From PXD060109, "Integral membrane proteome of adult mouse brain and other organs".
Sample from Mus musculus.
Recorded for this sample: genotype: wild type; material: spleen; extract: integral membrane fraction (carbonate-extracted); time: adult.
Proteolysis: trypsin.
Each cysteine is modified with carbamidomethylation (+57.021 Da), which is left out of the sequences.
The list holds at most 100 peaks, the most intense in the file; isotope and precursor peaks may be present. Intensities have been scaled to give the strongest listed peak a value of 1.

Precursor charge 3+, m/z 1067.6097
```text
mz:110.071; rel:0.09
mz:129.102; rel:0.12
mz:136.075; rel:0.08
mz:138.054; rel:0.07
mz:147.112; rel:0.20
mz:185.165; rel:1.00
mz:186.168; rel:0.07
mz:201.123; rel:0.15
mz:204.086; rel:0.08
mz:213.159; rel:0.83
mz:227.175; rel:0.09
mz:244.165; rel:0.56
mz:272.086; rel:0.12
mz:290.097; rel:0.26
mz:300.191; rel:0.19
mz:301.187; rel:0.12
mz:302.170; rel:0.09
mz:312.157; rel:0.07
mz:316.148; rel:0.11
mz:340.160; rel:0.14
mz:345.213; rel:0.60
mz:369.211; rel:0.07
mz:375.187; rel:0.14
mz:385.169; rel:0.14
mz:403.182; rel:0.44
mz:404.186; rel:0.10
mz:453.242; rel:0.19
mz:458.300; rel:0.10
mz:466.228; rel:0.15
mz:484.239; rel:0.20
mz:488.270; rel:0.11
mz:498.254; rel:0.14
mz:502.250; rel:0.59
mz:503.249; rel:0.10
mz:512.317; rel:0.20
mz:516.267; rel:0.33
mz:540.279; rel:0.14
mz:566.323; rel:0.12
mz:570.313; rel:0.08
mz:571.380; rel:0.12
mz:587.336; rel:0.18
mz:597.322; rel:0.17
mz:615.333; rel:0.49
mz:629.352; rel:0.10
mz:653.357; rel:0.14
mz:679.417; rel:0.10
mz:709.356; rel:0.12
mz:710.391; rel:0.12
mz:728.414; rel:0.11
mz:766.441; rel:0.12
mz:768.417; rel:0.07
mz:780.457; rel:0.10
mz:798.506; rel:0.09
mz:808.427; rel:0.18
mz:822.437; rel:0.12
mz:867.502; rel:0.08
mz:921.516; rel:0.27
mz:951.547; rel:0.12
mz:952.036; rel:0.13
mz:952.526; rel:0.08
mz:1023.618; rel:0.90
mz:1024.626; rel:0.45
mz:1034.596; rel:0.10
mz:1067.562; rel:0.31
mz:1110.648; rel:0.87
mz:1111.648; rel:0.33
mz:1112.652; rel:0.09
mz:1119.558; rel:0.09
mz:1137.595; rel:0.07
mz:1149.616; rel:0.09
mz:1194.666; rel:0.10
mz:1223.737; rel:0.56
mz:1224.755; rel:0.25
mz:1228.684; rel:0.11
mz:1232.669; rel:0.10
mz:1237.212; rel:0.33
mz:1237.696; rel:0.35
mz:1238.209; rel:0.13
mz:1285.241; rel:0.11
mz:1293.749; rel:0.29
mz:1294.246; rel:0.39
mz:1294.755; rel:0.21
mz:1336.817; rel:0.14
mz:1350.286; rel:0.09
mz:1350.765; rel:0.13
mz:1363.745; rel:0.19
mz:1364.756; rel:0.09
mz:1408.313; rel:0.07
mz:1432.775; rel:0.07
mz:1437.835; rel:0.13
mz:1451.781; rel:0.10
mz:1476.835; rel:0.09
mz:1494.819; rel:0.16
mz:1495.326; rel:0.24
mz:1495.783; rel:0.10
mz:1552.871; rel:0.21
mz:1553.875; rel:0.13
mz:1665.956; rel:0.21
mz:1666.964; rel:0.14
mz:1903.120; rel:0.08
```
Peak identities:
110.071	immonium H
129.102	y1-H2O
147.112	y1
185.165	a2
186.168	a2 isotope
201.123	internal LS
213.159	b2
227.175	internal II
244.165	y2
272.086	internal SSD-H2O
290.097	internal SSD
300.191	b3
302.170	internal IST
316.148	internal SDI
340.160	internal PQN
345.213	y3
369.211	b4-H2O
403.182	internal LSSD
404.186	internal LSSD isotope
453.242	internal PQNL
458.300	y4
484.239	b5-H2O
502.250	b5
503.249	b5 isotope
512.317	y9 2+
571.380	y5
587.336	a6
597.322	b6-H2O
615.333	b6
728.414	b7
768.417	b15 2+
798.506	y7
951.547	y17 2+
1023.618	y9
1024.626	y9 isotope
1110.648	y10
1111.648	y10 isotope
1112.652	y10 2nd isotope
1223.737	y11
1228.684	y23-NH3 2+
1237.212	y23 2+
1285.241	y24-NH3 2+
1293.749	y24 2+
1294.246	y24 2+ isotope
1294.755	y24 2+ 2nd isotope
1336.817	y12
1350.286	y25 2+
1363.745	b26-NH3 2+
1494.819	y28 2+
1495.326	y28 2+ isotope
1552.871	y14
1553.875	y14 isotope
1665.956	y15
1666.964	y15 isotope
First choice: VLSSDIISTNGVIHVIDTLLSPQNLLITPK
Match confidence: high
Close rivals: nothing close
Elemental formula: C144H246N36O45; Theoretical neutral mass: 3199.8068 Da; Precursor error: +0.2 ppm; Cleavages seen: 18 of 29; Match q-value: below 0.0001; Taxon: Mus musculus; Observed mass: 3199.807 Da; Order not fixed by the main ion series: V1-L2, S4-D5, S8-I13, H14-V15, D17-T18, P22-Q23, N24-L25